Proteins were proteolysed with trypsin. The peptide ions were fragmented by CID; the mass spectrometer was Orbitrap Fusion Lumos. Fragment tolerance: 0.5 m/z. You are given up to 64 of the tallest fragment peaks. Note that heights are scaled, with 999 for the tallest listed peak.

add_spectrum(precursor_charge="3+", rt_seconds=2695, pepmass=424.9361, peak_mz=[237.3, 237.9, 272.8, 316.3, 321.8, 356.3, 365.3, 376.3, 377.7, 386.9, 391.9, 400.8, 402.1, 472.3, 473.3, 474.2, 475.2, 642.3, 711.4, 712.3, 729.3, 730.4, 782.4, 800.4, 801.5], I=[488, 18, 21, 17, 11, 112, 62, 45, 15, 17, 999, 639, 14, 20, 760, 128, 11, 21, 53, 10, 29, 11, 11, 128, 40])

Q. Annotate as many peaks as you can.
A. 376.3: y1; 473.3: y2; 237.3: y2²⁺; 272.8: y3²⁺; 642.3: b4; 729.3: b5; 365.3: b5²⁺; 800.4: b6; 400.8: b6²⁺; 711.4: b5-H2O; 356.3: b5-H2O²⁺; 391.9: b6-H2O²⁺; 474.2: y2 13C; 712.3: b5-H2O 13C; 730.4: b5 13C; 801.5: b6 13C

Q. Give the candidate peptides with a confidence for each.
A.
- [TMT6plex]-ALVESAPK[TMT6plex] | high

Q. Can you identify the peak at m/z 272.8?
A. The peak at m/z 272.8 is assigned to y3²⁺, which represents the last 3 residues (APK), charge 2+.

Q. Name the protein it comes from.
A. 50S ribosomal protein L7/L12 (rpl12, B1X4C6), residues 94 to 101.

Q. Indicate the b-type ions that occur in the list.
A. b4, b5 and b6.